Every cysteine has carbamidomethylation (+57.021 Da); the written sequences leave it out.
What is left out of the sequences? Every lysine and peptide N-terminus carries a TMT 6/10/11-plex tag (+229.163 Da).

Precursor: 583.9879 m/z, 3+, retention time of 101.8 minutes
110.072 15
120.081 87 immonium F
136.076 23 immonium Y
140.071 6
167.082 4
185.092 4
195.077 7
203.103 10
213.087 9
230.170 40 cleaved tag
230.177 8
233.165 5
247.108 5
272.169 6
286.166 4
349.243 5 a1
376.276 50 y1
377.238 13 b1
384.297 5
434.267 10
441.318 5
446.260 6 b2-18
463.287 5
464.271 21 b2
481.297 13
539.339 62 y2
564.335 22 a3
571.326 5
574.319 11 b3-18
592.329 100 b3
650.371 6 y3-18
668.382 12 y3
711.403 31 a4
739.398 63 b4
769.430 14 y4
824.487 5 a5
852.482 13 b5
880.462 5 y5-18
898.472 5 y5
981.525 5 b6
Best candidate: FSQFLETEYK [99%]
Molecular formula: C77[13C]8H126N14[15N]2O23 | Calculated mass: 1748.9391 Da | Mass error: +1.6 ppm | Share of listed intensity explained: 83% | Cleavages seen: 9 of 9 | Protein: Glycogen phosphorylase, liver form (PYGL, P06737) | Protein's organism: Homo sapiens | Residues whose order the peaks leave open: none

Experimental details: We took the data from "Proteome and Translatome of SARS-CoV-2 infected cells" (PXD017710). This one is from Homo sapiens. Recorded for this sample: run type: fraction series; material: cells; fraction: 5. Protein digestion was performed with trypsin. Fragmentation: HCD; instrument: Q Exactive HF.